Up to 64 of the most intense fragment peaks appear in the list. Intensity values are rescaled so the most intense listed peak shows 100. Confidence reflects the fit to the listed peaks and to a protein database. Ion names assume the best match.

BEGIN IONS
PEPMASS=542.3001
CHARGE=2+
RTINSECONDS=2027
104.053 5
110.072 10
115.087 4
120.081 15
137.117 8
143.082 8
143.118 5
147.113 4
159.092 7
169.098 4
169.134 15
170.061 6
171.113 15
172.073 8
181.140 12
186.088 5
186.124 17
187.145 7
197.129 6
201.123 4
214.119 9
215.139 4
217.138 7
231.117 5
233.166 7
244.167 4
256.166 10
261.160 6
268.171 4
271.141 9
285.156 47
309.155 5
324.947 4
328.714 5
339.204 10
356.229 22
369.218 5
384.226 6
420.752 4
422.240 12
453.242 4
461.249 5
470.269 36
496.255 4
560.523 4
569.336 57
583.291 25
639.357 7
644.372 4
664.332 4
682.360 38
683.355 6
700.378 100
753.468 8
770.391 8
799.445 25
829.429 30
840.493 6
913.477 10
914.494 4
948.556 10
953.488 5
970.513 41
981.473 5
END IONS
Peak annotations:
y(1): 181.140
y(2): 268.171
y(3): 369.218
y(4): 470.269
y(5): 569.336
y(6): 700.378
y(7): 799.445
y(8): 913.477
y(9): 970.513
b(2): 171.113
b(3): 285.156
b(4): 384.226
y(4)-NH3: 453.242
y(6)-H2O: 682.360
y(6)-NH3: 683.355
y(9)-NH3: 953.488
a(2): 143.118
a(4): 356.229
internal-GN: 172.073
internal-NV-CO: 186.124
internal-VT: 201.123
internal-NV: 214.119
internal-VM: 231.117
internal-GNV: 271.141
immonium M: 104.053
Suggested sequence: IGNVMVTTSR[+6.0201]
Assignment confidence: near certain
Lower-ranked matches: nothing close
Modified residues: a heavy SILAC label on R10
Molecular formula: C38[13C]6H80N14O15S
Theoretical neutral mass: 1082.5850 Da
Matched intensity: 62%
Backbone bonds with an ion: 9 of 9
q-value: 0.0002
Taxon: Homo sapiens
Neutral mass: 1082.586 Da
Residues the ladder does not order: none

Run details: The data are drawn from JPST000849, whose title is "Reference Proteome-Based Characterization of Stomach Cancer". The sample material stems from Homo sapiens. Sample conditions: strain: MKN-74; material: cells; health: stomach cancer; fraction: fraction 7. Digestion protease: trypsin. Spectra from Q Exactive, fragmentation method HCD.